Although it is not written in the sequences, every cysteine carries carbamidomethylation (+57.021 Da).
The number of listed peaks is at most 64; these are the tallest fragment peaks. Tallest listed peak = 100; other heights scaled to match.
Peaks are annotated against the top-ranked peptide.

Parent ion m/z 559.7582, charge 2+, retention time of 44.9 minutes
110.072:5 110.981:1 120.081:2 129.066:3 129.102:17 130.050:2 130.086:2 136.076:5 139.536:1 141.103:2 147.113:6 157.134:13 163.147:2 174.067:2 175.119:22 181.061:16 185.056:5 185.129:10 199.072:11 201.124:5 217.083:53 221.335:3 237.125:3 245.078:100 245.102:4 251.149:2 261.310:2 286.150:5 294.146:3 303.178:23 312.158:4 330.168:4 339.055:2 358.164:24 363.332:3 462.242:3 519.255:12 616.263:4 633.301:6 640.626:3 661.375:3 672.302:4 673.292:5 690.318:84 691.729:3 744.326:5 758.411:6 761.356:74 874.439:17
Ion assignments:
| m/z | ion |
|---|---|
| 129.066 | internal-AG |
| 157.134 | internal-LA-CO |
| 175.119 | y1 |
| 185.129 | internal-LA |
| 217.083 | a2 |
| 245.078 | b2 |
| 286.150 | y2-NH3 |
| 303.178 | y2 |
| 330.168 | a3 |
| 358.164 | b3 |
| 519.255 | y4 |
| 633.301 | y5 |
| 672.302 | y6-H2O |
| 673.292 | y6-NH3 |
| 690.318 | y6 |
| 744.326 | y7-NH3 |
| 761.356 | y7 |
| 874.439 | y8 |
Best match: DELAGNSEQR (99%)
Modified residues: none
Molecular formula: C43H71N15O20
Backbone bonds with an ion: 7 of 9
Protein: Structural maintenance of chromosomes protein 3 (SMC3, Q9UQE7)
Residues: 314-323
Organism: Homo sapiens
Precursor neutral mass: 1117.502 Da

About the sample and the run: Sampled organism(s): Homo sapiens. Method used for fragmentation: HCD.